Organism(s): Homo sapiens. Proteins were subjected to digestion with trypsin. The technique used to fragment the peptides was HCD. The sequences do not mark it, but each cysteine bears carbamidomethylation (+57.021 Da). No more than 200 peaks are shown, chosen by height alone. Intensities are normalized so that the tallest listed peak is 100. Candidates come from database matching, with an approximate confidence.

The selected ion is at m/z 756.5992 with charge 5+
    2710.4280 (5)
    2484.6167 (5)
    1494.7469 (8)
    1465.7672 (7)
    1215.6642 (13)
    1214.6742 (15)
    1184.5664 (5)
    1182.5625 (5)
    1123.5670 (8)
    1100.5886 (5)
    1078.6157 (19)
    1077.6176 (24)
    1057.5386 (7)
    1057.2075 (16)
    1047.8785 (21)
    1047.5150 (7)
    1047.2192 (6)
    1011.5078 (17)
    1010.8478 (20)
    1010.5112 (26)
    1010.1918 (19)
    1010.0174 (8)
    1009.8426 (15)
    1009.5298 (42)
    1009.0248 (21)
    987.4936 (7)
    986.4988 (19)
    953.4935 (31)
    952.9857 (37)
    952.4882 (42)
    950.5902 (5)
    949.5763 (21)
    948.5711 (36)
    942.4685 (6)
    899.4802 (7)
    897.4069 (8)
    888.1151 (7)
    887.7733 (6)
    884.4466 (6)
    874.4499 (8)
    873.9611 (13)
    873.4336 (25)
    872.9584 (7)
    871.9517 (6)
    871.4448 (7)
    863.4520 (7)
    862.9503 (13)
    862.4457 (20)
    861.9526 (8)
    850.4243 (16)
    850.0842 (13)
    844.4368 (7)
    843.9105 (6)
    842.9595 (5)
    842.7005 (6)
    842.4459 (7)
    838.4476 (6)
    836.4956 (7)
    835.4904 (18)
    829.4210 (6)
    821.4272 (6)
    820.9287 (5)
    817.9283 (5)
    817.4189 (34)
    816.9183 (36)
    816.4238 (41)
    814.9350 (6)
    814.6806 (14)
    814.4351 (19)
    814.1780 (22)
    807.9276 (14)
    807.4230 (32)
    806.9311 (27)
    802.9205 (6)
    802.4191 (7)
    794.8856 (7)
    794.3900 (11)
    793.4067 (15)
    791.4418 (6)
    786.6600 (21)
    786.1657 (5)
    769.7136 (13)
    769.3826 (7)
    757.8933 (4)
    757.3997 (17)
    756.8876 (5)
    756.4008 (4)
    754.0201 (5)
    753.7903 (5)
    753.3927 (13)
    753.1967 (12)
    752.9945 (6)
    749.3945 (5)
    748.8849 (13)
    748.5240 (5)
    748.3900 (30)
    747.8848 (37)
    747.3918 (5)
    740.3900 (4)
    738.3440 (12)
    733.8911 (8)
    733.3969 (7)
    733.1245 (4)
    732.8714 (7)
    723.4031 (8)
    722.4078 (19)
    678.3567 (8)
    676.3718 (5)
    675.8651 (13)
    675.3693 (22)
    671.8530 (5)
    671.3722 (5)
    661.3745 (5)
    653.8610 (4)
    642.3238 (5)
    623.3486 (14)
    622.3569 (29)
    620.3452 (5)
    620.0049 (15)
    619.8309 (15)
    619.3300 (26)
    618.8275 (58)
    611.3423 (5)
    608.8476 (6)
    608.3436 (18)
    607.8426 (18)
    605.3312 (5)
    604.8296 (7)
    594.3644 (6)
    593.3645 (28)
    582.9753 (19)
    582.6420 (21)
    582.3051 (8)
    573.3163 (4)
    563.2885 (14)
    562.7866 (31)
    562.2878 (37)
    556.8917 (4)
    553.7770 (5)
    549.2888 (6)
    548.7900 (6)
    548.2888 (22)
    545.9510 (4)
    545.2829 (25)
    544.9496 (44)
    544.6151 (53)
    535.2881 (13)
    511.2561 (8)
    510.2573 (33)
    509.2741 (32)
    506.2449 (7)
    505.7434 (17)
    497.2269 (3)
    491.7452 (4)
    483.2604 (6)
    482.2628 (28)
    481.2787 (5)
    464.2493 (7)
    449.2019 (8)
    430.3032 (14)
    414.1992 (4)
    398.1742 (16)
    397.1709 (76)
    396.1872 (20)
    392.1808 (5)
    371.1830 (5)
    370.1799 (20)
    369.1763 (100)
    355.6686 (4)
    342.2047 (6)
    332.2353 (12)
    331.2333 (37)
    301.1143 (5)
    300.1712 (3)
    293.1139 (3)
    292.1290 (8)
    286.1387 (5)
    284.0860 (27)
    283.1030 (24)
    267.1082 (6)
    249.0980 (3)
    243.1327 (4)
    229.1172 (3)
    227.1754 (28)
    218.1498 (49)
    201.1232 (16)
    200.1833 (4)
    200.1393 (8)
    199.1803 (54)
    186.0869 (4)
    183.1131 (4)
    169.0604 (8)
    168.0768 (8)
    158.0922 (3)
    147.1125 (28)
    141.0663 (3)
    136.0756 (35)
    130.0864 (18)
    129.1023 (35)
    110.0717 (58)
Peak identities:
147.1125 y1
218.1498 y2
331.2333 y3
430.3032 y4
593.3645 y5
722.4078 y6
835.4904 y7
948.5711 y8
1077.6176 y9
1214.6742 y10
607.8426 y10 2+
1465.7672 y13
733.3969 y13 2+
806.9311 y14 2+
952.4882 y16 2+
1009.0248 y17 2+
1047.2192 y26 3+
186.0869 b2
301.1143 b3
414.1992 b4
129.1023 y1-H2O
130.0864 y1-NH3
200.1393 y2-H2O
201.1232 y2-NH3
861.9526 y15-H2O 2+
862.4457 y15-NH3 2+
168.0768 b2-H2O
169.0604 b2-NH3
283.1030 b3-H2O
284.0860 b3-NH3
396.1872 b4-H2O
397.1709 b4-NH3
509.2741 b5-H2O
510.2573 b5-NH3
622.3569 b6-H2O
747.8848 b13-H2O 2+
816.4238 b14-H2O 2+
872.9584 b15-H2O 2+
158.0922 a2
752.9945 precursor-H2O 5+
753.1967 precursor-NH3 5+
199.1803 int(LI-CO)
227.1754 int(LI)
229.1172 int(DL)
243.1327 int(EL)
249.0980 int(EH-H2O)
267.1082 int(EH)
286.1387 int(GDL)
292.1290 int(YQ)
293.1139 int(EY)
342.2047 int(DLI)
392.1808 int(EYV)
110.0717 H immonium
136.0756 Y immonium
200.1833 int(LI-CO) M+1
332.2353 y3 M+1
398.1742 b4-NH3 M+1
511.2561 b5-NH3 M+1
594.3644 y5 M+1
608.3436 y10 2+ M+1
608.8476 y10 2+ M+2
748.3900 b13-H2O 2+ M+1
748.8849 b13-H2O 2+ M+2
753.3927 precursor-NH3 5+ M+1
816.9183 b14-H2O 2+ M+1
817.4189 b14-H2O 2+ M+2
836.4956 y7 M+1
862.9503 y15-NH3 2+ M+1
863.4520 y15-NH3 2+ M+2
949.5763 y8 M+1
952.9857 y16 2+ M+1
953.4935 y16 2+ M+2
1009.5298 y17 2+ M+1
1078.6157 y9 M+1
Sequence: QGDLIIINSSRWEHLIYQFGGHHELIEYVIAK
Match confidence: 0.99
PTMs: none
Molecular formula: C175H264N46O48
Intensity explained: 50%
Source protein: Probable imidazolonepropionase (AMDHD1, Q96NU7)
Position in protein: 388-419
Taxon: Homo sapiens
Residues whose order the peaks leave open: Q1-G2, I7-L15, Y17-Q18, G20-H22